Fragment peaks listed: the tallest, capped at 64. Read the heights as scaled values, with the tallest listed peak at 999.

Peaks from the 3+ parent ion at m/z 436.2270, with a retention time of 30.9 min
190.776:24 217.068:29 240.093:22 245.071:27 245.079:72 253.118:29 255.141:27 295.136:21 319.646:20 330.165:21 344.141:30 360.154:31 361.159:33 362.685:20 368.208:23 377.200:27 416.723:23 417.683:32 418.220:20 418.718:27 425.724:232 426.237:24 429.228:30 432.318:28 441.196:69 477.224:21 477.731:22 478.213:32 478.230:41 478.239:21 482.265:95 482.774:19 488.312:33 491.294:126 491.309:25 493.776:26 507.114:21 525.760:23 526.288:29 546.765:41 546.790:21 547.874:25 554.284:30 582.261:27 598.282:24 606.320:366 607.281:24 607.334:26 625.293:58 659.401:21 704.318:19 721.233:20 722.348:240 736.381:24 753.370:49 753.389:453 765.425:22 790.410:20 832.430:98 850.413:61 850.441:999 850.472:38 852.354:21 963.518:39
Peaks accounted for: y4 at 491.294, y5 +D at 606.320, y6 +F at 753.389, y6^2+ at 377.200, y7 +P at 850.441, y7^2+ at 425.724, y8 +I at 963.518, y8^2+ at 482.265, y9^2+ +E at 546.790, b3 +VDE at 344.141, b5 +IP at 554.284, y7-H2O at 832.430, y7-H2O^2+ at 416.723, a5 at 526.288, internal DE at 245.079, internal PFD at 360.154
Possible sequences:
  VDEIPFDSTRK | 0.99
Calculated monoisotopic mass: 1305.6565 Da; Precursor mass error: +2.1 ppm; Cleavages seen: 6 of 10; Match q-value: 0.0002; Species: Candidatus Lokiarchaeum; Residues whose order the peaks leave open: V1-D2, S8-K11

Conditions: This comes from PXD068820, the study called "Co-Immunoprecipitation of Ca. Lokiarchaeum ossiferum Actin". The origin of the sample is Candidatus Lokiarchaeum ossiferum. The sample: material: formaldehyde-crosslinked cell lysate; treatment: IgG beads (control); extract: immunoprecipitation, on-bead digest. Proteins were proteolysed with trypsin. Data were collected on timsTOF HT.